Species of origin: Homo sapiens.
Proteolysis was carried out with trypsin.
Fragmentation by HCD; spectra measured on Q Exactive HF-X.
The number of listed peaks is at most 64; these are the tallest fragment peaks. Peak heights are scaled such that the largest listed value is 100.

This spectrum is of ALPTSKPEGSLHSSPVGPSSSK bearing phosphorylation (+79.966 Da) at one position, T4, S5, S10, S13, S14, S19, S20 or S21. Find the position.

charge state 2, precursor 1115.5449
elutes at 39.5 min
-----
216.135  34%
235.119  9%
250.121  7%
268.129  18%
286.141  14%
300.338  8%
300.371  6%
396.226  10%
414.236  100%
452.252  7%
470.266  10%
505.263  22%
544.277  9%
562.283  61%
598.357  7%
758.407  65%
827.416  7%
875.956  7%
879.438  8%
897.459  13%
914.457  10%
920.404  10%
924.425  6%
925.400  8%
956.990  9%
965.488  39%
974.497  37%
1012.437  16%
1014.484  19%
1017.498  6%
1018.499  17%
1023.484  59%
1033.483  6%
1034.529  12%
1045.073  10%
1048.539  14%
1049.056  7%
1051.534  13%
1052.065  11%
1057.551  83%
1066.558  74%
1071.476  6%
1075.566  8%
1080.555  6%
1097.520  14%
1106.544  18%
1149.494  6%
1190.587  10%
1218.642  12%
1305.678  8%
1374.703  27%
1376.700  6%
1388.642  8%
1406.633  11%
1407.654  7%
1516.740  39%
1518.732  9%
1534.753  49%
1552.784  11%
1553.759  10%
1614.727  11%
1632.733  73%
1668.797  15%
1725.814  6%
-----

A modification at S14 accounts for y(9) at 925.400 and b(13) at 1305.678, whereas one at S13 does not. The ions y(10) at 1012.437, b(12) at 1218.642 and b(13) at 1305.678 fit S14 and not S10. y(5) at 505.263, y(6) at 562.283 and y(8) at 758.407 can be matched with the modification on S14, but not with it on S19. S14 is the site: ALPTSKPEGSLHSS[+79.9663]PVGPSSSK.

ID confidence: 98%
Peak identities: y(5) at 505.263; y(6) at 562.283; y(8) at 758.407; y(9) at 925.400; y(10) at 1012.437; y(11) at 1149.494; y(14) at 1406.633; y(16) at 1632.733; y(18)²⁺ at 924.425; y(20)²⁺ at 1023.484; b(5) at 470.266; b(6) at 598.357; b(12) at 1218.642; b(13) at 1305.678; b(16) at 1668.797; b(17) at 1725.814; y(2)-H2O at 216.135; y(6)-H2O at 544.277; y(9)-H3PO4 at 827.416; y(10)-H3PO4 at 914.457; y(16)-H3PO4 at 1534.753; y(16)-H2O at 1614.727; y(20)-H3PO4²⁺ at 974.497; y(20)-H2O²⁺ at 1014.484; b(5)-H2O at 452.252; b(14)-H3PO4 at 1374.703; b(21)-H2O²⁺ at 1033.483; precursor-H3PO4²⁺ at 1066.558; precursor-H2O²⁺ at 1106.544; internal PTS-H2O at 268.129; internal PTS at 286.141; internal PTSK at 414.236